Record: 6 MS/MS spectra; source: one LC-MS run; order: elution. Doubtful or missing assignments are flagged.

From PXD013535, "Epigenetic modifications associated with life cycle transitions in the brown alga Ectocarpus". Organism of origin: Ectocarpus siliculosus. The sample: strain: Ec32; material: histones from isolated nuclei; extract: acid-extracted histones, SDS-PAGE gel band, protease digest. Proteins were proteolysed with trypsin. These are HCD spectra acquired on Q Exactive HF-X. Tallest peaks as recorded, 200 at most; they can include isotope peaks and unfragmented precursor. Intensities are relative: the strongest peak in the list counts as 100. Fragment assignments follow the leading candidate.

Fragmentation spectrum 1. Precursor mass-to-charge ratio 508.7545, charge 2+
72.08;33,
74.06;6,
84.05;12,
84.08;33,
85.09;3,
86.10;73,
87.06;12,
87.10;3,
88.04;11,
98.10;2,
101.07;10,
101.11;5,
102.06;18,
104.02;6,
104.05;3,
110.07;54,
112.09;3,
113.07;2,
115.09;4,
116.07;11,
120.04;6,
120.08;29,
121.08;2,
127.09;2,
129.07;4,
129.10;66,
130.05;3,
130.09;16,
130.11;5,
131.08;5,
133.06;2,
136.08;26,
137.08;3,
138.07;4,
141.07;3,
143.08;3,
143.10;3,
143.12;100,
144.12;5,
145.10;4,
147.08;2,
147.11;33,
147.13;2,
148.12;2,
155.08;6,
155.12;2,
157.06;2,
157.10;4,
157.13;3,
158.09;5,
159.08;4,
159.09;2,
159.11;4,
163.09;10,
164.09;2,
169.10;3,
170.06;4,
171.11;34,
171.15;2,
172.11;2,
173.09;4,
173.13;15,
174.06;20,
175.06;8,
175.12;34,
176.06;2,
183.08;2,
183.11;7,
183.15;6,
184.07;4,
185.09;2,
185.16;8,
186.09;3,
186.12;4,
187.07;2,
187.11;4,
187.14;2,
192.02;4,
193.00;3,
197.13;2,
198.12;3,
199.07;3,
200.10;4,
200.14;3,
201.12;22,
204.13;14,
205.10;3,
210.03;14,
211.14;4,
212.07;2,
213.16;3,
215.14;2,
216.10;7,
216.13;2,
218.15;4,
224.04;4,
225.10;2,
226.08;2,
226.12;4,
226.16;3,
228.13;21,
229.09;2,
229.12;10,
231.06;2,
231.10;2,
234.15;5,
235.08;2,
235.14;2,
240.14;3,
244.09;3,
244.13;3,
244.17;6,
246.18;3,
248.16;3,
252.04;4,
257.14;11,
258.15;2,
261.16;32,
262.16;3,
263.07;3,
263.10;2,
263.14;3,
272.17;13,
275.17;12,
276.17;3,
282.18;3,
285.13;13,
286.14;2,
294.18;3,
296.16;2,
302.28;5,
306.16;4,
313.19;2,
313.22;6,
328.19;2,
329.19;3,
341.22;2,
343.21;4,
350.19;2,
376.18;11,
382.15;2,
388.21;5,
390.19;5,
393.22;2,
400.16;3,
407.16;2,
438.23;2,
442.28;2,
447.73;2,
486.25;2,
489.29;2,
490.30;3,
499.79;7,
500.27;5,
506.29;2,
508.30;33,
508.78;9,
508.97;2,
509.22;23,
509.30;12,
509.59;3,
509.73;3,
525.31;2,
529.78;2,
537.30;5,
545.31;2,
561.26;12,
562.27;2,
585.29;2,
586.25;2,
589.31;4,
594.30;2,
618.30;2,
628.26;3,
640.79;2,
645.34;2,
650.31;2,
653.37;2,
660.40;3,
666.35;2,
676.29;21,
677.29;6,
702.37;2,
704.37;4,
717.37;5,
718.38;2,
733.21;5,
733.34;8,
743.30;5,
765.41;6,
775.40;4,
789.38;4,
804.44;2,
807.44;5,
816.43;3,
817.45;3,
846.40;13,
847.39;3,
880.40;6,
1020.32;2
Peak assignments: imm Q-NH3 at 84.05 | imm K-NH3 at 84.08 | imm K-NH3 iso1 at 85.09 | imm L/I at 86.10 | imm N at 87.06 | imm L/I iso1 at 87.10 | imm D at 88.04 | imm Q at 101.07 | imm K at 101.11 | y1-H2O+ at 129.10 | y1-NH3+ at 130.09 | y1-H2O+ iso1 at 130.11 | a2+ at 143.12 | a2+ iso1 at 144.12 | y1+ at 147.11 | y1+ iso1 at 148.12 | b2+ at 171.11 | a3+ at 200.14 | b3+ at 228.13 | y2-NH3+ at 244.13 | y2+ at 261.16 | y2+ iso1 at 262.16 | a4+ at 313.22 | b4+ at 341.22 | y3+ at 376.18 | b5-H2O+ at 438.23 | y5+ at 561.26 | y5+ iso1 at 562.27 | y6+ at 676.29 | y6+ iso1 at 677.29 | y7+ at 789.38 | y8+ at 846.40
Putative peptide: GLGIDGQN(deam)NK
Confidence in the match: probable
PTMs: deamidation on N8
Share of listed intensity explained: 38%
Organism: Ectocarpus siliculosus
Order taken from the database: G1-L2, G6-Q7

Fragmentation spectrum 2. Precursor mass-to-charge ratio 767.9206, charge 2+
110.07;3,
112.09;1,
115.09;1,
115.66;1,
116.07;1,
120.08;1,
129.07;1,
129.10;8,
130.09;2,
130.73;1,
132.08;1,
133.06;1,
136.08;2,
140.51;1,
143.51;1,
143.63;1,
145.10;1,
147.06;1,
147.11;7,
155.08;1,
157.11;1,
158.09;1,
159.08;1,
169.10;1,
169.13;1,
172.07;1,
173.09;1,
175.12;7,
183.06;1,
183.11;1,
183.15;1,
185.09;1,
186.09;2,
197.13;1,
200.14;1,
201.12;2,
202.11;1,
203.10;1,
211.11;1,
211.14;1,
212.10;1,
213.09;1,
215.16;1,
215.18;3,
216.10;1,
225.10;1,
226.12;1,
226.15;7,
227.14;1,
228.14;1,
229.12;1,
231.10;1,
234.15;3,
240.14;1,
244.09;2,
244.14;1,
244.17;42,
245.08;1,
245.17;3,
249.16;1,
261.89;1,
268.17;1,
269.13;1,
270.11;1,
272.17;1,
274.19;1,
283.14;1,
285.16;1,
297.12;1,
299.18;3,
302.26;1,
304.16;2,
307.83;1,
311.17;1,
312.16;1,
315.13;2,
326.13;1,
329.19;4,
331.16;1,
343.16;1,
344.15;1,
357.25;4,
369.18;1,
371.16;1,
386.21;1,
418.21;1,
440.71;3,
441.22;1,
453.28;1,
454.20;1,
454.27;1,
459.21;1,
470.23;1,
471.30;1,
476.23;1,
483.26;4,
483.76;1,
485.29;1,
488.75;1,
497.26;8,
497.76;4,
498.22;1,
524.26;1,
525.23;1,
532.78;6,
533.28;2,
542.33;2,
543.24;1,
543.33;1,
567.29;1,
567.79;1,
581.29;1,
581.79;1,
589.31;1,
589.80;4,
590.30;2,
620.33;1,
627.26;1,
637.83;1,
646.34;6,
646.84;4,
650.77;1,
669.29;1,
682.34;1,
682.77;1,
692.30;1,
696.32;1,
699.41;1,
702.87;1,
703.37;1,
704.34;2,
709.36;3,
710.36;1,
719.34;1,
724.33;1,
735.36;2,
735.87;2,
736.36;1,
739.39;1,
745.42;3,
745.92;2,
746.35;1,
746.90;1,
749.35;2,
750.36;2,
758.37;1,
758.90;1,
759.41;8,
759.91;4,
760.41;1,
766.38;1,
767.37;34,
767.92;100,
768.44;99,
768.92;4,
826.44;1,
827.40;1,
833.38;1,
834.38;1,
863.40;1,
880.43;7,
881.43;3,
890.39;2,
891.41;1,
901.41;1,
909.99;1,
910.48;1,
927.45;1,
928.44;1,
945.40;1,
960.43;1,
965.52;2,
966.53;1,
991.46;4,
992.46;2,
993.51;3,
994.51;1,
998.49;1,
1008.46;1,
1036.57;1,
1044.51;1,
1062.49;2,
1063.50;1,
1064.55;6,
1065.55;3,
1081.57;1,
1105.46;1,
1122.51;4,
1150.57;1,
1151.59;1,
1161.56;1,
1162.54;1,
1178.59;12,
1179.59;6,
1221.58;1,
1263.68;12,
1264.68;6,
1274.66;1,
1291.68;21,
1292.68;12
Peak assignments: imm R-NH3 at 112.09 | y1-H2O+ at 129.10 | y1-NH3+ at 130.09 | y1+ at 147.11 | AN-CO internal at 158.09 | AP internal at 169.10 | GN internal at 172.07 | LP-CO internal at 183.15 | PS internal at 185.09 | AN internal at 186.09 | LP internal at 211.14 | y2-H2O+ at 226.15 | y2-NH3+ at 227.14 | AAP internal at 240.14 | y2+ at 244.17 | y2+ iso1 at 245.17 | GNI internal at 285.16 | b3+ at 299.18 | y3+ at 357.25 | SPQ(deam)G internal at 371.16 | b9++ at 440.71 | b9++ iso1 at 441.22 | y4-H2O+ at 453.28 | y4-NH3+ at 454.27 | y4+ at 471.30 | b5+ at 483.26 | b10-NH3++ at 488.75 | b10++ at 497.26 | b10++ iso1 at 497.76 | b11-NH3++ at 524.26 | b11++ at 532.78 | b11++ iso1 at 533.28 | y5+ at 542.33 | y5+ iso1 at 543.33 | b12-NH3++ at 581.29 | b12-NH3++ iso1 at 581.79 | b12++ at 589.80 | b12++ iso1 at 590.30 | b13-NH3++ at 637.83 | b13++ at 646.34 | b13++ iso1 at 646.84 | b7+ at 709.36 | b7+ iso1 at 710.36 | b8-NH3+ at 749.35 | parent-NH3++ at 759.41 | parent-NH3++ iso1 at 759.91 | parent-NH3++ iso2 at 760.41 | parent++ at 767.92 | b9-NH3+ at 863.40 | b9+ at 880.43 | b9+ iso1 at 881.43 | b10+ at 993.51 | b10+ iso1 at 994.51 | b11+ at 1064.55 | b11+ iso1 at 1065.55 | b12-NH3+ at 1161.56 | b12+ at 1178.59 | b12+ iso1 at 1179.59 | a13+ at 1263.68 | a13+ iso1 at 1264.68 | b13-NH3+ at 1274.66 | b13+ at 1291.68 | b13+ iso1 at 1292.68
Putative peptide: RAAPSPQ(deam)GNIANLPK
Confidence in the match: probable
PTMs: deamidation on Q7
Share of listed intensity explained: 56%
Organism: Ectocarpus siliculosus
Order taken from the database: R1-A3, P4-S5, P6-Q7, G8-N9

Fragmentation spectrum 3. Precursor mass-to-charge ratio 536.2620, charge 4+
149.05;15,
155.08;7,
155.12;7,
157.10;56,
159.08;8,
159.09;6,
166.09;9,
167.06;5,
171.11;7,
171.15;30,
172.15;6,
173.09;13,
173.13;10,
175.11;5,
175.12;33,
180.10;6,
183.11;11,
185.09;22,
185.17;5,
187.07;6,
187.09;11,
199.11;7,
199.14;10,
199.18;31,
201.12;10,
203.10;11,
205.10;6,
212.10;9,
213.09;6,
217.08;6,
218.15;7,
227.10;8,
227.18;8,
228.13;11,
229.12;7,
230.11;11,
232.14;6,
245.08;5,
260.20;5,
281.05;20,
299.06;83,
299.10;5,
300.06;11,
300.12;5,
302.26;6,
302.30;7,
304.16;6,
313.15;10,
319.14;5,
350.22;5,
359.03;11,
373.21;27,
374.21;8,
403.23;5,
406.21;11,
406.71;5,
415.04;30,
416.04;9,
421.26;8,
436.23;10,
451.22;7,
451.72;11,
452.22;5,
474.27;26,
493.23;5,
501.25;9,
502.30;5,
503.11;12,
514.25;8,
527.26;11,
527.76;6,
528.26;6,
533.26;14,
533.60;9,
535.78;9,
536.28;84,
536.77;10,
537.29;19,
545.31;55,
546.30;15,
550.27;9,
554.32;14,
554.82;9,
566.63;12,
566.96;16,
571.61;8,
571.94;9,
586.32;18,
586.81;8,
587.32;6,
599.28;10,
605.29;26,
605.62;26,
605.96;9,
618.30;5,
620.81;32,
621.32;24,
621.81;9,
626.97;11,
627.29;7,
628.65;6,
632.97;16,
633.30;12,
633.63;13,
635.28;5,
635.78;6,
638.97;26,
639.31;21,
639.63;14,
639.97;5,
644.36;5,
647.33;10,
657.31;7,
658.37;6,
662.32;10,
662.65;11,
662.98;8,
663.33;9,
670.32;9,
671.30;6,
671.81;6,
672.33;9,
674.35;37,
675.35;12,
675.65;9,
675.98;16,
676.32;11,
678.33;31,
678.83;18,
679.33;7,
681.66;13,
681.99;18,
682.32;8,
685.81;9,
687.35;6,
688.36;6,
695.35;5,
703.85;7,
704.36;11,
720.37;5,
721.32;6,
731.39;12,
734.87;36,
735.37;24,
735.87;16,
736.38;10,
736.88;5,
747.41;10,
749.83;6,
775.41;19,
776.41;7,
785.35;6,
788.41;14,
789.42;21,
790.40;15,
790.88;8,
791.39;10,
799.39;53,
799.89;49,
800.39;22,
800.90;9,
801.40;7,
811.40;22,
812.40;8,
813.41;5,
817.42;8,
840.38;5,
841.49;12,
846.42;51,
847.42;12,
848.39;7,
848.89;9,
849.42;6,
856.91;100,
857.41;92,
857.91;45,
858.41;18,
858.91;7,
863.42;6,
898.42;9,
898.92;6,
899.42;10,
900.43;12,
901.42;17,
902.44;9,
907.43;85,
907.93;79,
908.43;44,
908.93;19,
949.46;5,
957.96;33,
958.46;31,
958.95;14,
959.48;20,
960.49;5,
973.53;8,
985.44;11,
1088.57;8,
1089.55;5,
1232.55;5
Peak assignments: AT-H2O internal at 155.08 | b2+ at 157.10 | AV internal at 171.11 | AT internal at 173.09 | y1+ at 175.12 | TT-H2O internal at 185.09 | ID-CO internal at 201.12 | TT internal at 203.10 | GAT-H2O internal at 212.10 | TD internal at 217.08 | b3+ at 228.13 | ID internal at 229.12 | GAT internal at 230.11 | DE internal at 245.08 | y2+ at 304.16 | y3+ at 403.23 | y7++ at 406.21 | y7++ iso1 at 406.71 | y4+ at 474.27 | y8++ at 493.23 | y5+ at 545.31 | y5+ iso1 at 546.30 | y14+++ at 571.61 | y14+++ iso1 at 571.94 | y15+++ at 605.29 | y15+++ iso1 at 605.62 | y15+++ iso2 at 605.96 | y10++ at 620.81 | y10++ iso1 at 621.32 | y16+++ at 638.97 | y16+++ iso1 at 639.31 | y6+ at 674.35 | y6+ iso1 at 675.35 | y11++ at 678.33 | y11++ iso1 at 678.83 | y11++ iso2 at 679.33 | y18+++ at 681.66 | y18+++ iso1 at 681.99 | y12++ at 734.87 | y12++ iso1 at 735.37 | y12++ iso2 at 735.87 | y13-NH3++ at 790.88 | y13-NH3++ iso1 at 791.39 | y13++ at 799.39 | y13++ iso1 at 799.89 | y13++ iso2 at 800.39 | y13++ iso3 at 800.90 | y7+ at 811.40 | y7+ iso1 at 812.40 | y14-NH3++ at 848.39 | y14-NH3++ iso1 at 848.89 | y14++ at 856.91 | y14++ iso1 at 857.41 | y14++ iso2 at 857.91 | y14++ iso3 at 858.41 | y15-H2O++ at 898.42 | y15-H2O++ iso1 at 898.92 | y15-H2O++ iso2 at 899.42 | y15++ at 907.43 | y15++ iso1 at 907.93 | y15++ iso2 at 908.43 | y15++ iso3 at 908.93 | y16++ at 957.96 | y16++ iso1 at 958.46 | y16++ iso2 at 958.95
Putative peptide: VGATTDEIDRVC(pam)HEAAVER
Confidence in the match: likely

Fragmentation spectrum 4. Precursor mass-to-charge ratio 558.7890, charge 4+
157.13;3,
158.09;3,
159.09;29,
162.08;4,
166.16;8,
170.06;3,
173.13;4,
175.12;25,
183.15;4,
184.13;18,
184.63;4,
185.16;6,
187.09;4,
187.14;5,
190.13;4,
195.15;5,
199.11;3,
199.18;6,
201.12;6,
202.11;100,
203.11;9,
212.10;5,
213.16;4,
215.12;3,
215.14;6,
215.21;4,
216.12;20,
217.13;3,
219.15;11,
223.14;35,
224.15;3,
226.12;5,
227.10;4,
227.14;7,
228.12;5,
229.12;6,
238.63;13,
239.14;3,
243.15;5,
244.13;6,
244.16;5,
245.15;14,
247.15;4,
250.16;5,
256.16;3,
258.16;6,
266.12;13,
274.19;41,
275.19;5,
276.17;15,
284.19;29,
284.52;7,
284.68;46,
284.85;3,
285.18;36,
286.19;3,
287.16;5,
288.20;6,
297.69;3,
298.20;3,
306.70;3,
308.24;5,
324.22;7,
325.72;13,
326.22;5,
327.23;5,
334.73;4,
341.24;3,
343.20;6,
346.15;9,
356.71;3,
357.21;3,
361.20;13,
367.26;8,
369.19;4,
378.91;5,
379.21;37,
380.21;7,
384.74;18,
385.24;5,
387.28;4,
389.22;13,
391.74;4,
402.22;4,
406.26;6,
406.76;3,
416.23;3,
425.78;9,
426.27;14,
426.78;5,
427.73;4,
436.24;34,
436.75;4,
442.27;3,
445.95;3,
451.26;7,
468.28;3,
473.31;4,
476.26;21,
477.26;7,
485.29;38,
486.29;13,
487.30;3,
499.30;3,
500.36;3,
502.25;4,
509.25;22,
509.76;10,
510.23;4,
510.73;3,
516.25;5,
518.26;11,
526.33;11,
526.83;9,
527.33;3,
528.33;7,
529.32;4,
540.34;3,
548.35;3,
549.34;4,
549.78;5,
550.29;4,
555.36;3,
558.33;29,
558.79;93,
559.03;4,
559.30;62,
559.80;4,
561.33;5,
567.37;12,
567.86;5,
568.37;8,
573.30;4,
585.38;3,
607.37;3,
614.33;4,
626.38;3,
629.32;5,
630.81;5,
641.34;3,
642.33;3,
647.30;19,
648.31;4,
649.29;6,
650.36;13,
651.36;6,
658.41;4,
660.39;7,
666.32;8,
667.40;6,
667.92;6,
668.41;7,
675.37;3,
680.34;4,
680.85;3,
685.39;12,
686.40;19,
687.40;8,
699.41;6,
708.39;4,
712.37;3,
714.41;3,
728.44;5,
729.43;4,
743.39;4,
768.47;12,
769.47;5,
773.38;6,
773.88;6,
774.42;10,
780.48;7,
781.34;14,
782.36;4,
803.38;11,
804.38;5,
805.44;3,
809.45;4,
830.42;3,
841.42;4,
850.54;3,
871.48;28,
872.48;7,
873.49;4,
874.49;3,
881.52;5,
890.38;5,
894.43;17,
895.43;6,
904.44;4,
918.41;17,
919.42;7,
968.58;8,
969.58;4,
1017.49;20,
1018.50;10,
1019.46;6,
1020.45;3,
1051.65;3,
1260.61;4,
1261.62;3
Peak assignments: y1-NH3+ at 158.09 | imm W at 159.09 | y1+ at 175.12 | b4++ at 238.63 | b4++ iso1 at 239.14 | b2+ at 266.12 | y2+ at 274.19 | y2+ iso1 at 275.19 | b5++ at 287.16 | VDK internal at 343.20 | b3-H2O+ at 361.20 | b3+ at 379.21 | b3+ iso1 at 380.21 | y3+ at 389.22 | b7-H2O++ at 427.73 | VDKV internal at 442.27 | b4+ at 476.26 | b4+ iso1 at 477.26 | y9++ at 509.25 | y9++ iso1 at 509.76 | y4+ at 518.26 | y11++ at 630.81 | y5+ at 647.30 | y5+ iso1 at 648.31 | y12++ at 680.34 | y12++ iso1 at 680.85 | b6+ at 686.40 | b6+ iso1 at 687.40 | b13++ at 743.39 | y13++ at 773.38 | y13++ iso1 at 773.88 | y8+ at 918.41 | y8+ iso1 at 919.42 | y9+ at 1017.49 | y9+ iso1 at 1018.50 | y11+ at 1260.61 | y11+ iso1 at 1261.62
Putative peptide: HQLPPLWVDKVDGVEEDVR picked at isotope +1
Confidence in the match: probable
PTMs: none
Share of listed intensity explained: 24%
Organism: Ectocarpus siliculosus
Order taken from the database: H1-Q2, D9-K10, D12-G13

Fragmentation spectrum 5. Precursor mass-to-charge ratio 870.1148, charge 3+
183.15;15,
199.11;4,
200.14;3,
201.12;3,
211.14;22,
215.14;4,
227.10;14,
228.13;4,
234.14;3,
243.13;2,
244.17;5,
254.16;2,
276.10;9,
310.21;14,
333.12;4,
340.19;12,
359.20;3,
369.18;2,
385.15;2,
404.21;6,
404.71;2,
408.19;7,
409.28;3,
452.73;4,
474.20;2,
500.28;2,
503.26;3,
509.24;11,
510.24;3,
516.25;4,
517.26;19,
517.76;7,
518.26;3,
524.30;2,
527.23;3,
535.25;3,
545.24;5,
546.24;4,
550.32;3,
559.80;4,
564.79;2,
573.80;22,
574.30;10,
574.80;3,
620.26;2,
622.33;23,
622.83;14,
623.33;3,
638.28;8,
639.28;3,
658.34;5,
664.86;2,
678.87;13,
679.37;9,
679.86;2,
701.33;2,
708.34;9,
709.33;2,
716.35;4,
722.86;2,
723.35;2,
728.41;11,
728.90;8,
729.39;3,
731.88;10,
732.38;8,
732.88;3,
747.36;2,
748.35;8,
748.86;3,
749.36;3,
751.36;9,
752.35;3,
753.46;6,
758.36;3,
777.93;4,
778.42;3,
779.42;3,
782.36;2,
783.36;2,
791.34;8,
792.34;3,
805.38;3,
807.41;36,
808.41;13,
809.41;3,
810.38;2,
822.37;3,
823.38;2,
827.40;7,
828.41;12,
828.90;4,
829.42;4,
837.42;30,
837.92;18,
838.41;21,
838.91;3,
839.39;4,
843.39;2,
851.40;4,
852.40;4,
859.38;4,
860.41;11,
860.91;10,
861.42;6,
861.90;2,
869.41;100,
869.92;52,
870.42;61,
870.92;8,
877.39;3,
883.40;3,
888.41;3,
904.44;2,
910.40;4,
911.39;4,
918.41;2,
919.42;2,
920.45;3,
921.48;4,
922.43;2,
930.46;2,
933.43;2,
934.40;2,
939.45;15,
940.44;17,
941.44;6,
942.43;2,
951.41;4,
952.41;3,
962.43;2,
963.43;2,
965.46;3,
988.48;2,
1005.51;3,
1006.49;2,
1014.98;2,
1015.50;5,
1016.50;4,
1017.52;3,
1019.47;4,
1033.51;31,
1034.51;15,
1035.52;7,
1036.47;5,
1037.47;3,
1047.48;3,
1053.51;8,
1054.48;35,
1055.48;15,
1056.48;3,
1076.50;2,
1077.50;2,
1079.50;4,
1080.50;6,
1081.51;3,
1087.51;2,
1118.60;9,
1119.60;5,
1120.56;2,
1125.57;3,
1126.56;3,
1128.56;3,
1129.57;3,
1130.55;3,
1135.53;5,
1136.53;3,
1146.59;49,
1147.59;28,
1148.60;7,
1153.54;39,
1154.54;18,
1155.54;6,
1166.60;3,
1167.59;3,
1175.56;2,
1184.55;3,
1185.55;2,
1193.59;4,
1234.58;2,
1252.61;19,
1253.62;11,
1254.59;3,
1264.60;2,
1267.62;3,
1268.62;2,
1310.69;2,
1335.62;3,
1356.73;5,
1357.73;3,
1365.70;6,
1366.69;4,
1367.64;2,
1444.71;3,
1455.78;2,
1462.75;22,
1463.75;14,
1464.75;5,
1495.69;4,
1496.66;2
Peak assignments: LP-CO internal at 183.15 | PE-CO internal at 199.11 | SL internal at 201.12 | LP internal at 211.14 | EL-CO internal at 215.14 | PE internal at 227.10 | y2+ at 234.14 | EL internal at 243.13 | TC(pam) internal at 276.10 | PLV internal at 310.21 | PEL internal at 340.19 | b7++ at 404.21 | b7++ iso1 at 404.71 | y3+ at 408.19 | PLVV internal at 409.28 | b8++ at 452.73 | y4+ at 509.24 | y4+ iso1 at 510.24 | b9++ at 517.26 | b9++ iso1 at 517.76 | b9++ iso2 at 518.26 | PLVVD internal at 524.30 | PELPL internal at 550.32 | b10-H2O++ at 564.79 | b10++ at 573.80 | b10++ iso1 at 574.30 | y5-H2O+ at 620.26 | b11++ at 622.33 | b11++ iso1 at 622.83 | b11++ iso2 at 623.33 | y5+ at 638.28 | y5+ iso1 at 639.28 | b12++ at 678.87 | b12++ iso1 at 679.37 | b6+ at 708.34 | b13++ at 728.41 | b13++ iso1 at 728.90 | y13++ at 731.88 | y13++ iso1 at 732.38 | y13++ iso2 at 732.88 | y6+ at 751.36 | b14++ at 777.93 | y14-H2O++ at 779.42 | b7+ at 807.41 | b7+ iso1 at 808.41 | b7+ iso2 at 809.41 | y7+ at 838.41 | y8+ at 939.45 | a9+ at 1005.51 | b9+ at 1033.51 | b9+ iso1 at 1034.51 | b9+ iso2 at 1035.52 | y9-H2O+ at 1036.47 | y9-H2O+ iso1 at 1037.47 | y9+ at 1054.48 | y9+ iso1 at 1055.48 | y9+ iso2 at 1056.48 | a10+ at 1118.60 | a10+ iso1 at 1119.60 | y20-H2O++ at 1120.56 | y10-H2O+ at 1135.53 | y10-H2O+ iso1 at 1136.53 | b10+ at 1146.59 | b10+ iso1 at 1147.59 | b10+ iso2 at 1148.60 | y10+ at 1153.54 | y10+ iso1 at 1154.54 | y10+ iso2 at 1155.54 | y11+ at 1252.61 | y11+ iso1 at 1253.62 | b12+ at 1356.73 | b12+ iso1 at 1357.73 | y12+ at 1365.70 | y12+ iso1 at 1366.69 | b13+ at 1455.78 | y13+ at 1462.75 | y13+ iso1 at 1463.75 | y13+ iso2 at 1464.75
Putative peptide: GHRVEEVPELPLVVDTSLETC(pam)SK
Confidence in the match: probable
PTMs: propionamide on C21
Share of listed intensity explained: 54%
Organism: Ectocarpus siliculosus
Order taken from the database: G1-E6, S22-K23

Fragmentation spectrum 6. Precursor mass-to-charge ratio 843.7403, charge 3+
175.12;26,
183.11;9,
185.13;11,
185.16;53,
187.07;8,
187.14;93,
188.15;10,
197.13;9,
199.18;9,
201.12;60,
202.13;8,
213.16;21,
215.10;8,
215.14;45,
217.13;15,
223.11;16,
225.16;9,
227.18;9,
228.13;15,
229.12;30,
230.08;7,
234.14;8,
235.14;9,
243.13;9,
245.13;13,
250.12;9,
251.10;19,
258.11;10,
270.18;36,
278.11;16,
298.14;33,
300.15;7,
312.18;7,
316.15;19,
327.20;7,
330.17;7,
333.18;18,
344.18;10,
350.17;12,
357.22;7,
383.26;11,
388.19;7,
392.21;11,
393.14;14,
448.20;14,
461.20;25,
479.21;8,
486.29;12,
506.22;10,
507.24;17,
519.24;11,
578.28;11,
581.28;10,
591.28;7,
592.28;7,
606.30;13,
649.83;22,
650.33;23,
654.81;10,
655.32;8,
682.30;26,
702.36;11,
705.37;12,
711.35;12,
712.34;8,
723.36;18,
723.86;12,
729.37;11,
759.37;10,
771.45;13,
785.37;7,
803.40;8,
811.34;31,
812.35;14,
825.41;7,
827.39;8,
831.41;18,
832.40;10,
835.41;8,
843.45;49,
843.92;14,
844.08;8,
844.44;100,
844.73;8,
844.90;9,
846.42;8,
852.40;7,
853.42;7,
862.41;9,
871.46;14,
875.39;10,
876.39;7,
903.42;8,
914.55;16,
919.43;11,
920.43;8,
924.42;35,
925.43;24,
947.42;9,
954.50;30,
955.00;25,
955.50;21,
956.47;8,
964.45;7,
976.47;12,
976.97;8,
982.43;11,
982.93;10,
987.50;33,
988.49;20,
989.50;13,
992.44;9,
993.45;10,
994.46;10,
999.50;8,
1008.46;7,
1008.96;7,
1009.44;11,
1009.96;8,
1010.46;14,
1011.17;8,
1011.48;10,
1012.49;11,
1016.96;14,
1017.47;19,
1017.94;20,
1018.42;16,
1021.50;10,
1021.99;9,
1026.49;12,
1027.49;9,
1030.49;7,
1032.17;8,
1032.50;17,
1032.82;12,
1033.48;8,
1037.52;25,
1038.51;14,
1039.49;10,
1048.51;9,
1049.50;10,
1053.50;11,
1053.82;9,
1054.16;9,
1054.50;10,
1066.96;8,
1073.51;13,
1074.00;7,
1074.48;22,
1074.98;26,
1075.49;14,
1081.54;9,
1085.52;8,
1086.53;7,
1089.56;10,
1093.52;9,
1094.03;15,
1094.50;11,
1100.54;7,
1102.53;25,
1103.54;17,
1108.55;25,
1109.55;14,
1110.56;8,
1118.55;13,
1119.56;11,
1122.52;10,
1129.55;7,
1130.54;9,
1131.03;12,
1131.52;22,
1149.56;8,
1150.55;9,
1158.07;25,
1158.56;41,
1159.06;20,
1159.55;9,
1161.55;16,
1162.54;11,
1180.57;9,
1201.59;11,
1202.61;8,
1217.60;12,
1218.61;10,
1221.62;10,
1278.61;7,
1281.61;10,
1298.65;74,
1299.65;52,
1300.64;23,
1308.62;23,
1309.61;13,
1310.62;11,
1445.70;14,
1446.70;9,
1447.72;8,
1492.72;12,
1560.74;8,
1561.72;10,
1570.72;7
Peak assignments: y1+ at 175.12 | a2+ at 201.12 | a2+ iso1 at 202.13 | b2+ at 229.12 | b3-H2O+ at 298.14 | b3+ at 316.15 | VIN internal at 327.20 | SYV internal at 350.17 | NYD internal at 393.14 | b4-H2O+ at 461.20 | b4+ at 479.21 | INYD internal at 506.22 | b5+ at 578.28 | y11++ at 649.83 | y11++ iso1 at 650.33 | y5+ at 702.36 | y12++ at 723.36 | y6+ at 831.41 | y14++ at 862.41 | y15++ at 919.43 | y8+ at 987.50 | y8+ iso1 at 988.49 | y8+ iso2 at 989.50 | y9+ at 1102.53 | y9+ iso1 at 1103.54 | y19++ at 1150.55 | y10+ at 1201.59 | y11-NH3+ at 1281.61 | y11+ at 1298.65 | y11+ iso1 at 1299.65 | y11+ iso2 at 1300.64 | y13+ at 1560.74
Putative peptide: DISYVINYDFPVDGVENYIHR picked at isotope +1
Confidence in the match: confident
PTMs: none
Share of listed intensity explained: 23%
Organism: Ectocarpus siliculosus
Order taken from the database: D1-I2, G14-V15, N17-H20